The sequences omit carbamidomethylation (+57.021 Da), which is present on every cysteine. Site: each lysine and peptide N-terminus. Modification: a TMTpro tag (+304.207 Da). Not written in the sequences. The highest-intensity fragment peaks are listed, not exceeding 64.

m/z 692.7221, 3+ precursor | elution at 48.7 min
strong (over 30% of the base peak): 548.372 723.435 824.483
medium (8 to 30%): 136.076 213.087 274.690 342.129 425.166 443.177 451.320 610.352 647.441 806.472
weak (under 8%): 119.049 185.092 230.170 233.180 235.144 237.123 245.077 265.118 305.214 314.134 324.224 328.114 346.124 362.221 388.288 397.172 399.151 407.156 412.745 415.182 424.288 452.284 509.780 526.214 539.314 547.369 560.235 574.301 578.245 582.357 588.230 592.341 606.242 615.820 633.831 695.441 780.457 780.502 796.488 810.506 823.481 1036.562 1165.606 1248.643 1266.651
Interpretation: FSALTPDETYVPK (firm)
Precursor error: +0.4 ppm; Matched intensity: 84%; Residues whose order the peaks leave open: P6-D7
Explained peaks: 548.37 is y2 | 824.48 is b5 | 723.44 is b4 | 136.08 is imm(Y) | 274.69 is y2^2 | 610.35 is b3 | 342.13 is internal PDE | 451.32 is y1 | 213.09 is internal PD | 443.18 is internal TPDE | 647.44 is y3 | 806.47 is b5-H2O | 1248.64 is b9-H2O | 539.31 is b2 | 452.28 is b1 | 305.21 is whole tag | 314.13 is internal TPD | 328.11 is internal DET-H2O | 796.49 is a5 | 1266.65 is b9 | 695.44 is a4 | 1036.56 is b7 | 185.09 is internal PD-CO | 237.12 is internal TY-CO | 1165.61 is b8 | 265.12 is internal TY | 606.24 is internal PDETY | 582.36 is a3 | 592.34 is b3-H2O | 810.51 is y4 | 346.12 is internal DET | 424.29 is a1 | 245.08 is internal DE | 324.22 is y3^2

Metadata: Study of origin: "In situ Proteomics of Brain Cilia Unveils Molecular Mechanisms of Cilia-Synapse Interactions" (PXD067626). The sample material stems from Mus musculus. The sample: extract: streptavidin-enriched biotinylated proteins; fraction: fraction 6. Protease: trypsin. Fragmentation used: HCD.